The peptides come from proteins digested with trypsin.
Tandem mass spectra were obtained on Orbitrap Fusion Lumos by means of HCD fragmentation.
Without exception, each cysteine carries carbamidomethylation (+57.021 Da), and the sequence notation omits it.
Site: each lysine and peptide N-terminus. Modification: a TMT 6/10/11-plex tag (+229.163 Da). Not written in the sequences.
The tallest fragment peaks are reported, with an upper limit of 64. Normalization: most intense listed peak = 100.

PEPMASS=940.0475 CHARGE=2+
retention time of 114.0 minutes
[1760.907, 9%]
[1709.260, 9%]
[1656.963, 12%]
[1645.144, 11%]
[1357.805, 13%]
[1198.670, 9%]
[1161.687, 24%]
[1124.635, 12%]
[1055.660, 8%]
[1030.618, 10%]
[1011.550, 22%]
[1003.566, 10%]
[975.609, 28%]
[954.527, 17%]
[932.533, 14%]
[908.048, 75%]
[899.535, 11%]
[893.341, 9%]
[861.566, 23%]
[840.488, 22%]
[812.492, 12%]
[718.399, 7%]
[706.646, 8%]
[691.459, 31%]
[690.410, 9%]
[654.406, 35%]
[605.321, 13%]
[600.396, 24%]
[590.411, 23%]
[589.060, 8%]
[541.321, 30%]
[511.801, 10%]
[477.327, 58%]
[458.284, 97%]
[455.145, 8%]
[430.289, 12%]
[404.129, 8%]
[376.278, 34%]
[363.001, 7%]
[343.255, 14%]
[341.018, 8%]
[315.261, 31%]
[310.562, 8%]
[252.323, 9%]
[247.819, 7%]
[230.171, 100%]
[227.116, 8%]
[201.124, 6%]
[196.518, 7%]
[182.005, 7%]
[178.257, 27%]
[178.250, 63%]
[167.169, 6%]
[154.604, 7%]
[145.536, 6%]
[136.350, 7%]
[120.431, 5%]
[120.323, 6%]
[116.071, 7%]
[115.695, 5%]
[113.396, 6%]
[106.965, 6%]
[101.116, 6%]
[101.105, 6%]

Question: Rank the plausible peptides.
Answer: IDM[+15.9949]IWNGLTITK [0.99]

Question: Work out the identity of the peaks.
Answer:
ion	m/z
cleaved tag	230.17
a(1)	315.26
b(1)	343.26
y(1)	376.28
a(2)	430.29
b(2)	458.28
y(2)	477.33
b(3)-64	541.32
y(3)	590.41
b(3)	605.32
b(4)-64	654.41
a(4)	690.41
y(4)	691.46
b(4)	718.40
b(5)-64	840.49
y(6)	861.57
parent-64^2	908.05
b(6)-64	954.53
y(7)	975.61
b(7)-64	1011.55
b(8)-64	1124.64
y(8)	1161.69
y(10)-64	1357.81

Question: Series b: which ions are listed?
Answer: b1, b2, b3 and b4.

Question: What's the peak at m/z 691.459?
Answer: It is y(4) at m/z 691.459: the last 4 residues (TITK), charge 1+.

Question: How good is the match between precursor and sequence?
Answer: Calculated m/z 940.0418 implies an error of +6.1 ppm.

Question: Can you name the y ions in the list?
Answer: y1, y2, y3, y4, y6, y7 and y8.